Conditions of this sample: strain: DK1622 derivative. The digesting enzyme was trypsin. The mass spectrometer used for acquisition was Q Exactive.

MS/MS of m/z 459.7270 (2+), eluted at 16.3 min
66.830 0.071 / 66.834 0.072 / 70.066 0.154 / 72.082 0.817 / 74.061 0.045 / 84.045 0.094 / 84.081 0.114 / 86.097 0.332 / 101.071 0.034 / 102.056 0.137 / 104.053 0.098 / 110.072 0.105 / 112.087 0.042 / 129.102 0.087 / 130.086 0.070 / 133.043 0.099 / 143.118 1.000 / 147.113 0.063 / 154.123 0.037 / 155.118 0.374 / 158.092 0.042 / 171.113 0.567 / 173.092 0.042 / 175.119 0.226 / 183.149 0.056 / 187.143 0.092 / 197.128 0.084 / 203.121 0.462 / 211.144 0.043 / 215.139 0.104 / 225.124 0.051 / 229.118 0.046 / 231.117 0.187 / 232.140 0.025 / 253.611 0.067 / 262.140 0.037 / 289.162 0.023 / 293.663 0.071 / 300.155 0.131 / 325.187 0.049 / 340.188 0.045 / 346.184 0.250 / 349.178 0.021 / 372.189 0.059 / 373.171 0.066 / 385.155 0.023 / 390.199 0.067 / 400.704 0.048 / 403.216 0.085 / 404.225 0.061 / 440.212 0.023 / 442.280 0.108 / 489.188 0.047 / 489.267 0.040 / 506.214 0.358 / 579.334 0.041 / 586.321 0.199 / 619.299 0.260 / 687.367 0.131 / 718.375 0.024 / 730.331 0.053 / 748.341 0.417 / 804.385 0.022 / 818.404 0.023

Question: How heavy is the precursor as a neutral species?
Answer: Neutral mass: 917.439 Da; formula: (m/z − 1.00728) × 2.

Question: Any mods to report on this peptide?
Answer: Yes, modified as follows: carbamidomethylation on C5.

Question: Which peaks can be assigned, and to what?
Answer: Imm-V 72.082, Imm-E-H2O 84.045, Imm-L/I 86.097, Imm-E 102.056, Imm-R-NH3 112.087, Imm-C(cam) 133.043, a(2) 143.118, y(1)-NH3 158.092, b(2) 171.113, y(1) 175.119, internal-VE 229.118, y(2) 232.140, y(5)++ 253.611, y(3) 289.162, b(3) 300.155, y(4) 346.184, y(5)-NH3 489.188, y(5) 506.214, y(6) 619.299, y(7)-H2O 730.331, y(7) 748.341

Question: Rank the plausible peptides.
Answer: AVELC(cam)GGGR, 0.99
Likely interfering peptide: VMTPVQDK (2+), giving y(1) 147.113, b(2) 231.117, y(2) 262.140, y(3) 390.199, y(4) 489.267, y(5) 586.321, y(6) 687.367, y(7) 818.404